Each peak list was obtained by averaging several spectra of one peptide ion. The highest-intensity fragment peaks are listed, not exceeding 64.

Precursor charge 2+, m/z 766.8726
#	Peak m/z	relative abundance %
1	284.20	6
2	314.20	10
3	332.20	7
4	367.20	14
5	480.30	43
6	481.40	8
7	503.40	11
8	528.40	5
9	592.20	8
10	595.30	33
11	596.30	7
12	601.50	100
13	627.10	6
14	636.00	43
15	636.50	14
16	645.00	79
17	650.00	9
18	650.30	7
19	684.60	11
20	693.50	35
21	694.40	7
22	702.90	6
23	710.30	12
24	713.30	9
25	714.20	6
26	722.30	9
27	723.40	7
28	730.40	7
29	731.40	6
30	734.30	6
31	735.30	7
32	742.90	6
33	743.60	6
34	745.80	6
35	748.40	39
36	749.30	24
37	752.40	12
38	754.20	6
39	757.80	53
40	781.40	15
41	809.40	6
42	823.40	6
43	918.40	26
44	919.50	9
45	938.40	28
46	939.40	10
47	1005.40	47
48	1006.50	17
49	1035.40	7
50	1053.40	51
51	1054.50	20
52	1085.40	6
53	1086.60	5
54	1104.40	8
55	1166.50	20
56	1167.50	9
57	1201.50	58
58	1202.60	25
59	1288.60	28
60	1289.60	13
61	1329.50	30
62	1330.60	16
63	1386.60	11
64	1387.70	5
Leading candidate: FPSPVSHADDLYGK
Reliability: 99%
Other candidates: none in contention
Backbone bonds with an ion: 13 of 13
Organism: Schizosaccharomyces pombe
Ions assigned: 314.20 b_3-H2O | 332.20 b_3 | 367.20 y_3 | 480.30 y_4 | 481.40 y_4+i | 503.40 y_9^2 | 528.40 b_5 | 595.30 y_5 | 596.30 y_5+i | 601.50 y_11^2 | 636.00 y_12-H2O^2 | 645.00 y_12^2 | 693.50 y_13^2 | 710.30 y_6 | 734.30 b_7-H2O | 735.30 b_7-NH3 | 752.40 b_7 | 757.80 p-H2O^2 | 781.40 y_7 | 823.40 b_8 | 918.40 y_8 | 919.50 y_8+i | 938.40 b_9 | 939.40 b_9+i | 1005.40 y_9 | 1006.50 y_9+i | 1035.40 b_10-H2O | 1053.40 b_10 | 1054.50 b_10+i | 1104.40 y_10 | 1166.50 b_11 | 1167.50 b_11+i | 1201.50 y_11 | 1202.60 y_11+i | 1288.60 y_12 | 1289.60 y_12+i | 1329.50 b_12 | 1330.60 b_12+i | 1386.60 b_13 | 1387.70 b_13+i

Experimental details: organism=Schizosaccharomyces pombe. Tandem mass spectra were obtained by CID. Expect fragment mass errors of up to 0.5 m/z.